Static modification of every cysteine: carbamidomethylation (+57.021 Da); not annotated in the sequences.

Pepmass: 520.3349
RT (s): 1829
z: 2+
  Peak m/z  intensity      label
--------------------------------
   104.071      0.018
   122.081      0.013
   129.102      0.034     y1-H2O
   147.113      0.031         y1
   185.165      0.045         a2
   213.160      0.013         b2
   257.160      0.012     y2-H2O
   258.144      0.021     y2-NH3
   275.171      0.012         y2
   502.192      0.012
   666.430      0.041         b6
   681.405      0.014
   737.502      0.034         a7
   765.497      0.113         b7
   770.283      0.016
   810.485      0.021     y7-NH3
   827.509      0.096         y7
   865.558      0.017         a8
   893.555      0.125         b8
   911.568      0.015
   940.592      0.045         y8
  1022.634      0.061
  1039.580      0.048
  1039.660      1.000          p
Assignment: VISRPIVQK, probability 99%
Modifications: none
Molecular formula: C47H86N14O12
Monoisotopic mass: 1038.6550 Da
Explained intensity: 89%
Backbone bonds with an ion: 5 of 8
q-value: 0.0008
Protein's organism: Homo sapiens
Observed mass: 1038.655 Da
Stretches of unproven order: S3-I6

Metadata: Source species: Homo sapiens. The sample: strain: Jurkat; material: cells; health: T-cell acute lymphoblastic leukemia; treatment: lysis with sodium deoxycholate; dose: 0.25% (w/v); extract: HLA class I immunoprecipitation (W6/32); fraction: pooled odd fractions. There was no protease digestion in this experiment. The peptides were measured on Orbitrap Fusion Lumos.